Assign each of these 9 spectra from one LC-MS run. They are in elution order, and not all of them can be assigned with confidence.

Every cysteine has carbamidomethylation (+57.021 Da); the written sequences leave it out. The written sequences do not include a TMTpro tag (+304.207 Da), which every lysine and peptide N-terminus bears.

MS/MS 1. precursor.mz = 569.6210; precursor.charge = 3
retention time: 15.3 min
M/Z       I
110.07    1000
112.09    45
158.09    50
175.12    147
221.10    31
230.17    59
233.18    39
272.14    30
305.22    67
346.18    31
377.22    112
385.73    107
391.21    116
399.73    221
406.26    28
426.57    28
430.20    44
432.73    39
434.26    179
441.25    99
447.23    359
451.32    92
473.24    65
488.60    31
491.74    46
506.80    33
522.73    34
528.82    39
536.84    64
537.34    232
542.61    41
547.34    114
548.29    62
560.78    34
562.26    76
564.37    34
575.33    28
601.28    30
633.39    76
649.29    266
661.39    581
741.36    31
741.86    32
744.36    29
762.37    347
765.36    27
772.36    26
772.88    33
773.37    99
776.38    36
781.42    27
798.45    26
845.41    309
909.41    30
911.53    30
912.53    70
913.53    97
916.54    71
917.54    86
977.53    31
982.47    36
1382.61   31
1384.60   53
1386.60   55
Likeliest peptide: ELNHM(+15.99)LSDTGNR (confident)
Calculated monoisotopic mass: 1705.8378 Da | Error: +2.0 ppm | Observed mass: 1705.841 Da
Assigned peaks: 110.07 is H immonium, 112.09 is R-NH3 immonium, 158.09 is y1-NH3, 175.12 is y1, 272.14 is y2-NH3, 305.22 is whole tag, 346.18 is y3, 391.21 is b4-NH3^2+, 399.73 is b4^2+, 406.26 is a1, 430.20 is y4-NH3, 434.26 is b1, 447.23 is y4, 473.24 is b5^2+, 547.34 is b2, 548.29 is prec-CH4SO^3+, 562.26 is y5, 633.39 is a3, 649.29 is y6, 661.39 is b3, 744.36 is y7-H2O, 762.37 is y7, 781.42 is b4-NH3, 798.45 is b4, 845.41 is y8-CH4SO, 909.41 is y8, 982.47 is y9-CH4SO

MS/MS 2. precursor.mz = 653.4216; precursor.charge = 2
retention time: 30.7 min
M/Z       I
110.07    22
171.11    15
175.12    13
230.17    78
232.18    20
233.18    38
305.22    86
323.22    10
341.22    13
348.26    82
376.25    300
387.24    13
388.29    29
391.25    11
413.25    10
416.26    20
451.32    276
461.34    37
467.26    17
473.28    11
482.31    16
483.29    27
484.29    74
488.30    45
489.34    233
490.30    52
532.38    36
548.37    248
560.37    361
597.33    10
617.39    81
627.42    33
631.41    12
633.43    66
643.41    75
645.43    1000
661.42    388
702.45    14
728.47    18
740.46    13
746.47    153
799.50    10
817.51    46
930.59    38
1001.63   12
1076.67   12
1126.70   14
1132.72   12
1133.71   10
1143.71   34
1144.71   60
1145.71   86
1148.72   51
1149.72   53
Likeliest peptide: ALATPPK (confident)
Calculated monoisotopic mass: 1304.8313 Da | Error: -2.0 ppm | Observed mass: 1304.829 Da
Assigned peaks: 305.22 is whole tag, 348.26 is a1, 376.25 is b1, 451.32 is y1, 461.34 is a2, 489.34 is b2, 532.38 is a3, 548.37 is y2, 560.37 is b3, 627.42 is y3-H2O, 633.43 is a4, 643.41 is b4-H2O, 645.43 is y3, 661.42 is b4, 728.47 is y4-H2O, 740.46 is b5-H2O, 746.47 is y4, 799.50 is y5-H2O, 817.51 is y5, 930.59 is y6

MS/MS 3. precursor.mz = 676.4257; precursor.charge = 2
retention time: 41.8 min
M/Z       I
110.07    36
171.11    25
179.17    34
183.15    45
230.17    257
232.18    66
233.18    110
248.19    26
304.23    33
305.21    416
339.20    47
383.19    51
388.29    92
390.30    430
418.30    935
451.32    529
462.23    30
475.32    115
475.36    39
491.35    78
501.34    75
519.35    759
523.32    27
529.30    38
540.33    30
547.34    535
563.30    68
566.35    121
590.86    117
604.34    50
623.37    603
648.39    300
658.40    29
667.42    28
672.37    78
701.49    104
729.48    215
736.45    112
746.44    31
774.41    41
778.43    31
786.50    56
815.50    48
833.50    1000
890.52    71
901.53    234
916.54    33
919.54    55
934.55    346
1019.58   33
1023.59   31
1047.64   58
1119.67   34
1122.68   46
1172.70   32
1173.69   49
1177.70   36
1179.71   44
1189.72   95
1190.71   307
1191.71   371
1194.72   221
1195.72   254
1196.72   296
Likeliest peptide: LTPIGDK (confident)
Calculated monoisotopic mass: 1350.8368 Da | Error: +0.0 ppm | Observed mass: 1350.837 Da
Assigned peaks: 171.11 is internal-IG, 305.21 is whole tag, 383.19 is internal-PIGD, 390.30 is a1, 418.30 is b1, 451.32 is y1, 491.35 is a2, 501.34 is b2-H2O, 519.35 is b2, 566.35 is y2, 623.37 is y3, 667.42 is prec-H2O^2+, 701.49 is a4, 729.48 is b4, 736.45 is y4, 786.50 is b5, 815.50 is y5-H2O, 833.50 is y5, 901.53 is b6, 916.54 is y6-H2O, 934.55 is y6

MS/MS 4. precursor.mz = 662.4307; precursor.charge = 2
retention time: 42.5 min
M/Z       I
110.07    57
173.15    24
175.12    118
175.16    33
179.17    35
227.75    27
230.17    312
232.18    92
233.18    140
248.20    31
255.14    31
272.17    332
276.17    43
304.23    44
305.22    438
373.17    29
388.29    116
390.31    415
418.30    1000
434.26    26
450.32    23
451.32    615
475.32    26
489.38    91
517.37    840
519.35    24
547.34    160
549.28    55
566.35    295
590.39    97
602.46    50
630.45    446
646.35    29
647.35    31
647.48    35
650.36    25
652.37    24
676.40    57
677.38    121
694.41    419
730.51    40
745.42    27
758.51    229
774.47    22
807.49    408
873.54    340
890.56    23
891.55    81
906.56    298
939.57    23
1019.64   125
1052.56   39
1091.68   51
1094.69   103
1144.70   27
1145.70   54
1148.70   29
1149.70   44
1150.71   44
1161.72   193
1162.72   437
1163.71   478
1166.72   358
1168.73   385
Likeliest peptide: LVLAGDK (leaning)
Observed mass: 1322.847 Da
Assigned peaks: 305.22 is whole tag, 390.31 is a1, 418.30 is b1, 451.32 is y1, 489.38 is a2, 517.37 is b2, 566.35 is y2, 602.46 is a3, 630.45 is b3, 676.40 is y4-H2O, 677.38 is y4-NH3, 694.41 is y4, 730.51 is a5, 758.51 is b5, 807.49 is y5, 873.54 is b6, 906.56 is y6

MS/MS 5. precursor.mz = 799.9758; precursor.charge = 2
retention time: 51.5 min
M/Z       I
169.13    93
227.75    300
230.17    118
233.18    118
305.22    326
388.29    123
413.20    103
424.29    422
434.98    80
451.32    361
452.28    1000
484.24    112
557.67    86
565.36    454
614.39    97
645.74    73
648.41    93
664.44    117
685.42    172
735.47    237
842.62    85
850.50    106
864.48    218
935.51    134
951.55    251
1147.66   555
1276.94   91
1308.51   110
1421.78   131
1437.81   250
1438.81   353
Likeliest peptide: FPVTDAVNK (confident)
Calculated monoisotopic mass: 1597.9325 Da | Error: +2.8 ppm | Observed mass: 1597.937 Da
Assigned peaks: 305.22 is whole tag, 413.20 is internal-PVTD, 424.29 is a1, 451.32 is y1, 452.28 is b1, 484.24 is internal-PVTDA, 565.36 is y2, 648.41 is b3, 664.44 is y3, 735.47 is y4, 850.50 is y5, 864.48 is b5, 935.51 is b6, 951.55 is y6, 1147.66 is y8

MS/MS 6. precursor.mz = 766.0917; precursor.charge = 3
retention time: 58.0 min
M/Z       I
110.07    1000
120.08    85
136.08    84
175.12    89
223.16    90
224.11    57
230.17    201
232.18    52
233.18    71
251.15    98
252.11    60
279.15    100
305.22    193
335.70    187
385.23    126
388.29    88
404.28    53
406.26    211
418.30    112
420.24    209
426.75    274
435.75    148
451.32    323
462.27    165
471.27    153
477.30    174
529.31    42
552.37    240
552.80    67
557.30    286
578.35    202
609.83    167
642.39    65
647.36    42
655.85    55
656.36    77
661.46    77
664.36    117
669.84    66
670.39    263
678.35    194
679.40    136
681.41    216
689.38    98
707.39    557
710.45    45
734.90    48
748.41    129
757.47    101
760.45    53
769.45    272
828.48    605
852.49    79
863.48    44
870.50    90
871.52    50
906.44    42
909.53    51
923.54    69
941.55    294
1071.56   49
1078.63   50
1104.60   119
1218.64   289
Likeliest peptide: DHLVTAYNHLFETK (confident)
Calculated monoisotopic mass: 2295.2509 Da | Error: +1.0 ppm | Observed mass: 2295.253 Da
Assigned peaks: 110.07 is H immonium, 120.08 is F immonium, 136.08 is Y immonium, 223.16 is internal-HL-CO, 224.11 is internal-NH-CO, 251.15 is internal-HL, 252.11 is internal-NH, 279.15 is b2^2+, 305.22 is whole tag, 335.70 is b3^2+, 385.23 is b4^2+, 420.24 is b1, 426.75 is b5-H2O^2+, 435.75 is b5^2+, 451.32 is y1, 462.27 is b6-H2O^2+, 471.27 is b6^2+, 529.31 is a2, 552.37 is y2, 552.80 is b7^2+, 557.30 is b2, 609.83 is b8^2+, 642.39 is a3, 669.84 is b9-NH3^2+, 670.39 is b3, 678.35 is b9^2+, 681.41 is y3, 734.90 is b10^2+, 769.45 is b4, 828.48 is y4, 852.49 is b5-H2O, 870.50 is b5, 923.54 is b6-H2O, 1078.63 is y6, 1104.60 is b7, 1218.64 is b8

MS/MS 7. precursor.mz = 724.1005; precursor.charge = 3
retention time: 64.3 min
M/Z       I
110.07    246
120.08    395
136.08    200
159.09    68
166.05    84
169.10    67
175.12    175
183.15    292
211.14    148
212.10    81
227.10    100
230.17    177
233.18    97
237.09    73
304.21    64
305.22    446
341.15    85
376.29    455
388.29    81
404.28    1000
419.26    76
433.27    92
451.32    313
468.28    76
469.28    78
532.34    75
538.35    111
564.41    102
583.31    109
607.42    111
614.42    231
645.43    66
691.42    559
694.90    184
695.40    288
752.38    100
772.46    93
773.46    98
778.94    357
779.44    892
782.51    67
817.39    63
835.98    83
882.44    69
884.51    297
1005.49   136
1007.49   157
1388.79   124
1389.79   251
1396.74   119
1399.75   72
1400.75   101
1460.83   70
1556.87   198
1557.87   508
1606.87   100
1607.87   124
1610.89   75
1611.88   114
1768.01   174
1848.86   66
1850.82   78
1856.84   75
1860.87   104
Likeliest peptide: VPIPAPNEVLNDRK (fairly confident)
Calculated monoisotopic mass: 2169.2767 Da | Error: +1.4 ppm | Observed mass: 2169.280 Da
Assigned peaks: 304.21 is y2^2+, 305.22 is whole tag, 341.15 is internal-PNE, 376.29 is a1, 404.28 is b1, 451.32 is y1, 607.42 is y2, 614.42 is b3, 694.90 is y9^2+, 695.40 is y9^2+ 13C, 778.94 is y11^2+, 782.51 is b5, 1388.79 is y9, 1556.87 is y11

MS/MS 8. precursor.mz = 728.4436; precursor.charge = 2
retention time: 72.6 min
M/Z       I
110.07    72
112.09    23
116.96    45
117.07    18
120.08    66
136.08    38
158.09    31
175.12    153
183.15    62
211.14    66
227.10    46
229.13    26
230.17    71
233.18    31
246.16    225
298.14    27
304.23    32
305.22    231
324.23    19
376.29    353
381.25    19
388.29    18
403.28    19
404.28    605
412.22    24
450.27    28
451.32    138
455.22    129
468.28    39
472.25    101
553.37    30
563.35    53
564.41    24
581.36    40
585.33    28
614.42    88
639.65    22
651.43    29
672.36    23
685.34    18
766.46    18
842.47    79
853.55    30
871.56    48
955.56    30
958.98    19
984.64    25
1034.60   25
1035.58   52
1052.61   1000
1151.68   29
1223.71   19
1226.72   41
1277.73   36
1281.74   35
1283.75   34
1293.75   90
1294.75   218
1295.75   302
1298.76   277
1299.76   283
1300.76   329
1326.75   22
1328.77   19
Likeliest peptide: VPLIGSLPEAR (confident)
Calculated monoisotopic mass: 1454.8782 Da | Error: -3.8 ppm | Observed mass: 1454.873 Da
Assigned peaks: 112.09 is R-NH3 immonium, 158.09 is y1-NH3, 175.12 is y1, 183.15 is internal-PL-CO, 211.14 is internal-PL, 227.10 is internal-PE, 229.13 is y2-NH3, 246.16 is y2, 298.14 is internal-PEA, 305.22 is whole tag, 324.23 is internal-PLI, 376.29 is a1, 381.25 is internal-PLIG, 404.28 is b1, 455.22 is y4-NH3, 468.28 is internal-PLIGS, 472.25 is y4, 581.36 is internal-PLIGSL, 585.33 is y5, 614.42 is b3, 672.36 is y6, 842.47 is y8, 853.55 is b6-H2O, 871.56 is b6, 955.56 is y9, 984.64 is b7, 1034.60 is y10-H2O, 1035.58 is y10-NH3, 1052.61 is y10

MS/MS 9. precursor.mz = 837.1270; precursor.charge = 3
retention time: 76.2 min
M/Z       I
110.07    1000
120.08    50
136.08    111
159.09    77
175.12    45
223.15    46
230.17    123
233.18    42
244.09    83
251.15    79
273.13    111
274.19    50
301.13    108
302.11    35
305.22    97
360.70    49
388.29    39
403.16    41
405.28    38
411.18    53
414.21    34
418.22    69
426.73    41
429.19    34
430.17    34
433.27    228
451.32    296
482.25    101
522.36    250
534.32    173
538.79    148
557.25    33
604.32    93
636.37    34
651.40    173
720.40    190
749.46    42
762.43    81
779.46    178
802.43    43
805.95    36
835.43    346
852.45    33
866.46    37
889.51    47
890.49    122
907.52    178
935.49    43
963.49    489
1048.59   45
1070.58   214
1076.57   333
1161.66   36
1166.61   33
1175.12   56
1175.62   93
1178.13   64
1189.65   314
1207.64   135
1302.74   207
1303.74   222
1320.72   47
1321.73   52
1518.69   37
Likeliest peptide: QTWDQLLLHYQQEAK (confident)
Calculated monoisotopic mass: 2508.3622 Da | Error: -1.2 ppm | Observed mass: 2508.359 Da
Assigned peaks: 110.07 is H immonium, 136.08 is Y immonium, 159.09 is W immonium, 223.15 is internal-LH-CO, 244.09 is internal-DQ, 251.15 is internal-LH, 273.13 is internal-HY-CO, 301.13 is internal-HY, 302.11 is internal-WD, 305.22 is whole tag, 403.16 is internal-TWD, 405.28 is a1, 414.21 is internal-LHY, 429.19 is internal-HYQ, 430.17 is internal-WDQ, 433.27 is b1, 451.32 is y1, 522.36 is y2, 534.32 is b2, 557.25 is internal-HYQQ, 604.32 is y7^2+, 651.40 is y3, 720.40 is b3, 762.43 is y4-NH3, 779.46 is y4, 835.43 is b4, 889.51 is y5-H2O, 890.49 is y5-NH3, 907.52 is y5, 935.49 is a5, 963.49 is b5, 1070.58 is y6, 1076.57 is b6, 1161.66 is a7, 1189.65 is b7, 1207.64 is y7, 1302.74 is b8, 1303.74 is b8 13C, 1320.72 is y8, 1321.73 is y8 13C

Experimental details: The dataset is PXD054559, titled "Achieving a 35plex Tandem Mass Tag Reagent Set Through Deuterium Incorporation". Sample: Homo sapiens. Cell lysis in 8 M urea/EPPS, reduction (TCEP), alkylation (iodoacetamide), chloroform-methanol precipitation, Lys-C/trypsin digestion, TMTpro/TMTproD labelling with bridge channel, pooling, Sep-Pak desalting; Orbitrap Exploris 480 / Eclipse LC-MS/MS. Conditions of this sample: material: cells. Digestion enzyme: trypsin. MS/MS fragmentation: HCD.